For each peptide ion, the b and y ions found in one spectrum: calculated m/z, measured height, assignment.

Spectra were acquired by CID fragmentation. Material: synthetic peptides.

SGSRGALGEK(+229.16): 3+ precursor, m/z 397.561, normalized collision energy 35
145.061 1 "b2" / 188.642 1 "y1(2+)" / 253.163 4 "y2(2+)" / 258.630 2 "b6(2+)" /
281.674 39 "y3(2+)" / 315.172 15 "b7(2+)" / 338.216 9 "y4(2+)" / 343.683 6 "b8(2+)" /
373.734 2 "y5(2+)" / 376.276 100 "y1" / 388.194 12 "b4" / 408.204 19 "b9(2+)" /
445.215 1 "b5" / 480.295 2 "y7(2+)" / 505.318 18 "y2" / 516.253 13 "b6" /
523.811 14 "y8(2+)" / 552.322 4 "y9(2+)" / 562.340 31 "y3" / 629.337 32 "b7" /
675.424 1 "y4" / 686.358 8 "b8"

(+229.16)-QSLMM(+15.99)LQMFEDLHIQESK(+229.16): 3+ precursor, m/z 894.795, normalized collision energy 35
358.229 7 "b1" / 376.276 47 "y1" / 445.261 7 "b2" / 463.308 27 "y2" /
485.780 33 "y6(2+)" / 542.322 20 "y7(2+)" / 558.345 13 "b3" / 592.350 27 "y3" /
599.835 7 "y8(2+)" / 664.356 7 "y9(2+)" / 689.385 27 "b4" / 720.409 100 "y4" /
737.891 13 "y10(2+)" / 833.493 87 "y5" / 836.421 20 "b5" / 867.440 80 "y12(2+)" /
925.446 73 "b13(2+)" / 949.505 20 "b6" / 970.552 47 "y6" / 981.988 33 "b14(2+)" /
997.500 13 "y14(2+)" / 1046.017 13 "b15(2+)" / 1063.020 20 "y15(2+)" / 1077.563 7 "b7" /
1083.636 7 "y7" / 1110.539 27 "b16(2+)" / 1119.562 7 "y16(2+)" / 1154.055 13 "b17(2+)" /
1163.078 13 "y17(2+)" / 1198.663 7 "y8" / 1208.604 7 "b8" / 1327.706 7 "y9" /
1599.742 13 "b11" / 1712.826 13 "b12"

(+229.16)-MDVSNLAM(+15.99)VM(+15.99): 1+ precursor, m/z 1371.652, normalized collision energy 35
476.238 10 "b2" / 575.306 7 "b3" / 662.338 7 "b4" / 776.381 18 "b5" /
797.353 1 "y7" / 889.465 38 "b6" / 896.422 1 "y8" / 960.502 49 "b7" /
1107.538 48 "b8" / 1206.606 100 "b9"

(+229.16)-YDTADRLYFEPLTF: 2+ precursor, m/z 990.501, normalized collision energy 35
393.234 5 "b1" / 477.271 10 "y4" / 508.260 33 "b2" / 532.782 1 "b7(2+)" /
606.313 2 "y5" / 609.308 4 "b3" / 614.314 5 "b8(2+)" / 680.345 6 "b4" /
686.351 6 "y11(2+)" / 687.848 16 "b9(2+)" / 736.875 2 "y12(2+)" / 752.370 100 "b10(2+)" /
794.388 3 "y13(2+)" / 795.372 51 "b5" / 800.896 57 "b11(2+)" / 857.438 67 "b12(2+)" /
907.962 56 "b13(2+)" / 916.445 55 "y7" / 951.473 6 "b6" / 1064.557 16 "b7" /
1185.630 44 "y9" / 1227.621 12 "b8" / 1300.657 4 "y10" / 1371.694 5 "y11" /
1374.689 13 "b9" / 1472.742 26 "y12" / 1503.732 41 "b10" / 1587.769 6 "y13" /
1713.869 4 "b12"

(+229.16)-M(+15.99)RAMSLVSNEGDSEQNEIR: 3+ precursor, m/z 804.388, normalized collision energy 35
288.203 25 "y2" / 411.712 8 "b5(2+)" / 468.254 17 "b6(2+)" / 517.788 25 "b7(2+)" /
524.239 8 "y9(2+)" / 531.289 8 "y4" / 561.304 8 "b8(2+)" / 588.760 8 "y10(2+)" /
618.326 25 "b9(2+)" / 659.347 33 "y5" / 682.847 58 "b10(2+)" / 711.358 17 "b11(2+)" /
768.871 83 "b12(2+)" / 788.390 25 "y6" / 875.422 100 "y7" / 876.908 50 "b14(2+)" /
940.938 8 "b15(2+)" / 990.449 17 "y8" / 997.959 17 "b16(2+)" / 1017.979 17 "y18(2+)" /
1034.569 17 "b7" / 1047.470 67 "y9" / 1062.480 58 "b17(2+)" / 1119.022 17 "b18(2+)" /
1176.513 17 "y10" / 1377.588 25 "y12"

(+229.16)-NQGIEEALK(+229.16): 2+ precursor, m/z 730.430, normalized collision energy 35
344.213 43 "b1" / 376.276 90 "y1" / 472.272 57 "b2" / 489.360 43 "y2" /
529.293 38 "b3" / 560.397 90 "y3" / 642.377 57 "b4" / 689.440 71 "y4" /
771.420 81 "b5" / 818.482 86 "y5" / 900.462 90 "b6" / 931.566 24 "y6" /
971.500 76 "b7" / 988.588 100 "y7" / 1084.584 67 "b8" / 1116.646 24 "y8"

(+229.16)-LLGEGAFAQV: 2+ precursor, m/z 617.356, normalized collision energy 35
246.145 23 "y2" / 317.182 16 "y3" / 343.254 6 "b1" / 456.338 16 "b2" /
464.250 23 "y4" / 513.360 3 "b3" / 535.287 3 "y5" / 592.309 10 "y6" /
642.402 16 "b4" / 699.424 6 "b5" / 770.461 100 "b6" / 778.373 10 "y8" /
891.457 6 "y9" / 917.529 97 "b7" / 988.567 81 "b8" / 1116.625 3 "b9"

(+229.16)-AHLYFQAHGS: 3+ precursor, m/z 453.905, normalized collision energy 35
163.071 2 "y2" / 219.637 10 "b2(2+)" / 250.117 3 "y5(2+)" / 276.179 33 "b3(2+)" /
300.130 7 "y3" / 301.207 5 "b1" / 323.651 6 "y6(2+)" / 357.710 37 "b4(2+)" /
371.167 12 "y4" / 405.182 10 "y7(2+)" / 431.245 19 "b5(2+)" / 438.266 100 "b2" /
495.274 18 "b6(2+)" / 499.226 13 "y5" / 530.792 27 "b7(2+)" / 551.350 39 "b3" /
599.322 17 "b8(2+)" / 627.833 3 "b9(2+)" / 646.294 68 "y6" / 714.414 6 "b4" /
809.358 24 "y7" / 922.442 2 "y8"

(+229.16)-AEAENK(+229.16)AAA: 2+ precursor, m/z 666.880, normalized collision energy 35
301.207 9 "b1" / 430.250 16 "b2" / 452.258 1 "y7(2+)" / 501.287 9 "b3" /
516.780 2 "y8(2+)" / 551.319 38 "b6(2+)" / 586.837 66 "b7(2+)" / 589.387 19 "y4" /
622.356 100 "b8(2+)" / 630.330 28 "b4" / 703.430 14 "y5" / 744.373 3 "b5" /
832.473 7 "y6" / 903.510 16 "y7" / 1032.552 12 "y8"

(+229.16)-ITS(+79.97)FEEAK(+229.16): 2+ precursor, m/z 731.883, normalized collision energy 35
343.254 66 "b1" / 376.276 100 "y1" / 426.737 25 "y5(2+)" / 444.302 28 "b2" /
447.313 56 "y2" / 510.236 1 "y6(2+)" / 560.760 13 "y7(2+)" / 576.355 53 "y3" /
611.300 7 "b3" / 705.398 45 "y4" / 758.369 7 "b4" / 852.466 93 "y5" /
887.411 26 "b5" / 1016.454 24 "b6" / 1019.465 43 "y6" / 1087.491 28 "b7" /
1120.512 18 "y7"

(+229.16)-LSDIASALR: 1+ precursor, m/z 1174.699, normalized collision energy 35
343.254 1 "b1" / 430.286 2 "b2" / 446.272 2 "y4" / 517.309 4 "y5" /
545.313 37 "b3" / 630.393 100 "y6" / 658.397 18 "b4" / 729.434 23 "b5" /
745.420 6 "y7" / 816.466 24 "b6" / 832.452 3 "y8" / 887.504 44 "b7" /
1000.588 68 "b8"

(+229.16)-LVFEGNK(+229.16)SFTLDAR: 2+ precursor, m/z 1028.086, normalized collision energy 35
343.254 11 "b1" / 361.183 3 "y3" / 442.323 14 "b2" / 474.267 2 "y4" /
575.315 3 "y5" / 589.391 8 "b3" / 623.882 3 "b7(2+)" / 667.398 1 "b8(2+)" /
669.372 10 "y10(2+)" / 718.434 26 "b4" / 722.383 5 "y6" / 733.894 3 "y11(2+)" /
740.932 6 "b9(2+)" / 775.455 4 "b5" / 791.456 6 "b10(2+)" / 807.428 7 "y12(2+)" /
809.415 8 "y7" / 847.998 5 "b11(2+)" / 856.962 11 "y13(2+)" / 889.498 5 "b6" /
905.511 30 "b12(2+)" / 941.030 16 "b13(2+)" / 1166.673 4 "y8" / 1246.756 9 "b7" /
1280.716 3 "y9" / 1333.788 6 "b8" / 1337.737 30 "y10" / 1466.780 10 "y11" /
1480.856 5 "b9" / 1581.904 4 "b10" / 1613.849 19 "y12" / 1694.988 6 "b11" /
1712.917 16 "y13" / 1810.015 100 "b12" / 1881.052 13 "b13"

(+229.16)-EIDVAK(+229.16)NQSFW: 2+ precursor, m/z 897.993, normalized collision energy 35
359.213 24 "b1" / 472.297 18 "b2" / 557.847 12 "b6(2+)" / 587.324 100 "b3" /
614.869 24 "b7(2+)" / 678.898 59 "b8(2+)" / 686.392 18 "b4" / 722.414 76 "b9(2+)" /
757.429 18 "b5" / 795.948 76 "b10(2+)" / 1038.557 24 "y6" / 1109.594 29 "y7" /
1114.687 12 "b6" / 1208.662 71 "y8" / 1323.689 18 "y9" / 1436.774 18 "y10"